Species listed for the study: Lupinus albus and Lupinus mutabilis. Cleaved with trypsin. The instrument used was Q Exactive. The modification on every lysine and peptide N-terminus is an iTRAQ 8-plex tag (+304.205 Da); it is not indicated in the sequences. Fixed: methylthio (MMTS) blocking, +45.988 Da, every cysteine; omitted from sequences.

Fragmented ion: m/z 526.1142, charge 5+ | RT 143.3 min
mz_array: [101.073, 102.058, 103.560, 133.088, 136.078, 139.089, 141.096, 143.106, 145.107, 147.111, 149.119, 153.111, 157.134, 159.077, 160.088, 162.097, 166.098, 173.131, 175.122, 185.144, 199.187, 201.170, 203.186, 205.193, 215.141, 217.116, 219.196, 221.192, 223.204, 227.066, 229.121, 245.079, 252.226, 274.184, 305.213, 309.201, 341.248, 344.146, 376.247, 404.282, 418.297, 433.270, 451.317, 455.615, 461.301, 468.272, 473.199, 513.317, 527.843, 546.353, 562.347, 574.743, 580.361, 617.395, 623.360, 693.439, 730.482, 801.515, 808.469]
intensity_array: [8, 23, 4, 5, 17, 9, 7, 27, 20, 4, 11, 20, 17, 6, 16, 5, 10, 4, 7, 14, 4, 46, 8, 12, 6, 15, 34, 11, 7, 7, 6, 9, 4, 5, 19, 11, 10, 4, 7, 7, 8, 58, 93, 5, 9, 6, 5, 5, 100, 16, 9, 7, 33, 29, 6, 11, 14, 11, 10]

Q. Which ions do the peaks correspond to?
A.
451.317 → y1 +K
580.361 → y2 +E
693.439 → y3 +L
808.469 → y4 +D
433.270 → b1 +Q
546.353 → b2 +I
617.395 → b3 +A
730.482 → b4 +L
801.515 → b5 +A
562.347 → y2-H2O
344.146 → int DEV
305.213 → whole tag

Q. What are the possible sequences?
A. QIALAIKDEVEDLEK - 99%